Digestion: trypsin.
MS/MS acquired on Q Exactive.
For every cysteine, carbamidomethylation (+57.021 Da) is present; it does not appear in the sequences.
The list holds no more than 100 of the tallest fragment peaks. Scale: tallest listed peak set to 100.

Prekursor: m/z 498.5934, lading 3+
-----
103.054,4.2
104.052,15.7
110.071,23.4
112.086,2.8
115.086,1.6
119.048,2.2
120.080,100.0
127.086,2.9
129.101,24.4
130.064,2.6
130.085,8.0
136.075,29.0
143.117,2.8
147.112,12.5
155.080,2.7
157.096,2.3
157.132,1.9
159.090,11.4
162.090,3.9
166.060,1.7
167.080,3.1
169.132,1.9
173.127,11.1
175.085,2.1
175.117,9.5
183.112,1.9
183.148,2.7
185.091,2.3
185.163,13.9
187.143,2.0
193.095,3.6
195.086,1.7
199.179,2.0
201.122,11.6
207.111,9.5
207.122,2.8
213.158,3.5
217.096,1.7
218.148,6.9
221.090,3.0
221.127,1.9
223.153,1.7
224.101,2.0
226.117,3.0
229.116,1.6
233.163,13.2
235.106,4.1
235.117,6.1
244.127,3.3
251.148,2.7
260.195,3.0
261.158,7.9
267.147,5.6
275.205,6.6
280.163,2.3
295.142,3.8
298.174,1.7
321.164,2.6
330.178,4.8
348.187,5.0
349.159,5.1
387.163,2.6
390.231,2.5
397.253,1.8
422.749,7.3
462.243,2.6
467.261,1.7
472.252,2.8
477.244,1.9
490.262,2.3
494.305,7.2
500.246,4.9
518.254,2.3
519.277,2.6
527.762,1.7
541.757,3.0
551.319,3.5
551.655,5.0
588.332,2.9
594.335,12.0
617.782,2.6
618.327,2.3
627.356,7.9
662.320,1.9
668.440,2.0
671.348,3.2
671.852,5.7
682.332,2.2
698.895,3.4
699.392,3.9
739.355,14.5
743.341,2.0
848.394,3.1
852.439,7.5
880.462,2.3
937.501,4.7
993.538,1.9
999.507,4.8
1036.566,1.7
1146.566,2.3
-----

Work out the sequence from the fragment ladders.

For the precursor at m/z 498.5934 in charge state 3+, the neutral mass is 1492.758 Da.

From the C-terminus, the y series, with water plus one proton (19.018) as its origin:
y1 147.112: +128.094 = K
y2 275.205: +128.093 = K
y3 390.231: +115.026 = D
y4 519.277: +129.046 = E
y5 682.332: +163.055 = Y
y6 739.355: +57.023 = G
y7 852.439: +113.084 = L/I
y8 999.507: +147.068 = F
y9 1146.566: +147.059 = F
MH+ minus the last y ion: 347.20 = a gap, left open

Start at 1.007 (a proton) and follow the b series from the N-terminus:
b2 235.106: +234.099 = a gap that may be A + Y, or F + S, or H + P (this step gives no order)
b3 348.187: +113.081 = L/I

Reading, N- to C-terminus: [234.099 Da]LFFLGYEDKK (unresolved stretches are given as masses). L stands for leucine or isoleucine, which have the same mass.

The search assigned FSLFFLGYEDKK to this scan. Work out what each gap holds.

234.099 = FS (calculated 234.100)
Peptide mass: 1492.760 Da (calculated).

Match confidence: high
Labelled peaks: y1 = 147.112, y2 = 275.205, y3 = 390.231, y4 = 519.277, y5 = 682.332, y6 = 739.355, y7 = 852.439, y8 = 999.507, y9 = 1146.566, b2 = 235.106, b3 = 348.187, y1-H2O = 129.101, y1-NH3 = 130.085, b2-H2O = 217.096, b3-H2O = 330.178, b4-H2O = 477.244, a2 = 207.111, Imm-F = 120.080, Imm-Y = 136.075